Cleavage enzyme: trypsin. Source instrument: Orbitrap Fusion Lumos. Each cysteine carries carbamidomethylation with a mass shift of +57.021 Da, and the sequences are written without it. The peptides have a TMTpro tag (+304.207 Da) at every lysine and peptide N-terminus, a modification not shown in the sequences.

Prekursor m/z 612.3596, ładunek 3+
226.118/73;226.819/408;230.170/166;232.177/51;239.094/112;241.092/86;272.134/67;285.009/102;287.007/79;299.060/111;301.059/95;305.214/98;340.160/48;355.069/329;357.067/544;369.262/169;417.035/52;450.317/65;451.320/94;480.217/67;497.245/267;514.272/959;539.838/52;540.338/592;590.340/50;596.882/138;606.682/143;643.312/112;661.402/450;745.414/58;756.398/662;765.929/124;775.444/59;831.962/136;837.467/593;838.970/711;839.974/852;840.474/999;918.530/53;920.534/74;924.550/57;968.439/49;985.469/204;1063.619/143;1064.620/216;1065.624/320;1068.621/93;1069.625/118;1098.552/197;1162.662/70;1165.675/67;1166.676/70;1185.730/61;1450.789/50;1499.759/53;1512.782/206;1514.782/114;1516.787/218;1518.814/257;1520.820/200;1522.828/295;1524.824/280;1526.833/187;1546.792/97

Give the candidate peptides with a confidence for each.
KINDIEPQNR (confidence 0.99)

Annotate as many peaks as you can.
272.134: y2-NH3
305.214: tag ion
340.160: internal PQN
369.262: b1²⁺
497.245: y4-NH3
514.272: y4
540.338: b4²⁺
596.882: b5²⁺
606.682: precursor-NH3³⁺
643.312: y5
661.402: b6²⁺
756.398: y6
968.439: y8-NH3
985.469: y8
1098.552: y9

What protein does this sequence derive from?
ABC-type maltose transport, ATP binding protein (malK, Q6MNM2), residues 66 to 75.

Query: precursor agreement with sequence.
The theoretical m/z is 612.3592, which gives an error of +0.6 ppm.

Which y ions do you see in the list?
y4, y5, y6, y8 and y9.

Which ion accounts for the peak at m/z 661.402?
m/z 661.402, ion b6²⁺, the first 6 residues (KINDIE), charge 2+.